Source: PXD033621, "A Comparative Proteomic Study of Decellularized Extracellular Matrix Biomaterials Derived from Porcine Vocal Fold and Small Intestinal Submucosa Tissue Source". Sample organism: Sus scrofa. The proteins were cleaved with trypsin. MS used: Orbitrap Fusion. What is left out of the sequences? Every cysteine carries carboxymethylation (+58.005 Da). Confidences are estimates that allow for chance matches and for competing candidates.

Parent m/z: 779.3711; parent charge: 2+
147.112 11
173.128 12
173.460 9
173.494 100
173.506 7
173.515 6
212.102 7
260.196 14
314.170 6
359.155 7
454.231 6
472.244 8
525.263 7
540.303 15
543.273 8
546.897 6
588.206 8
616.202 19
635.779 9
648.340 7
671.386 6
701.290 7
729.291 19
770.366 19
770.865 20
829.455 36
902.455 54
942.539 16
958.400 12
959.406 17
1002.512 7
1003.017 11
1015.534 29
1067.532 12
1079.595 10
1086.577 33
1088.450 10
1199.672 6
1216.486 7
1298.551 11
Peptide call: CTTDHISAAGPWLK
Match confidence: 99%
Modified residues: only the fixed ones | Molecular formula: C68H104N18O22S | Intensity explained: 38% | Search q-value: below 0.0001 | Measured neutral mass: 1556.728 Da | Residues whose order the peaks leave open: C1-T2, T3-D4, S7-A8, G10-W12
Assigned peaks:
147.112 11 y1
173.128 12 ?
173.460 9 ?
173.494 100 ?
173.506 7 ?
173.515 6 ?
212.102 7 ?
260.196 14 y2
314.170 6 ?
359.155 7 ?
454.231 6 ?
472.244 8 ?
525.263 7 ?
540.303 15 y10^2+
543.273 8 ?
546.897 6 ?
588.206 8 a5
616.202 19 b5
635.779 9 ?
648.340 7 y12^2+
671.386 6 y6
701.290 7 a6
729.291 19 b6
770.366 19 parent-H2O^2+
770.865 20 parent-NH3^2+
829.455 36 y8
902.455 54 ?
942.539 16 y9
958.400 12 b9
959.406 17 ?
1002.512 7 ?
1003.017 11 ?
1015.534 29 ?
1067.532 12 ?
1079.595 10 y10
1086.577 33 ?
1088.450 10 ?
1199.672 6 ?
1216.486 7 ?
1298.551 11 b12
Another precursor seems to contribute: ASAELALGENNEVLK, charge 2, m/z 779.41; its peaks: 359.155 -> b4, 543.273 -> b6, 902.455 -> y8, 1015.534 -> y9, 1086.577 -> y10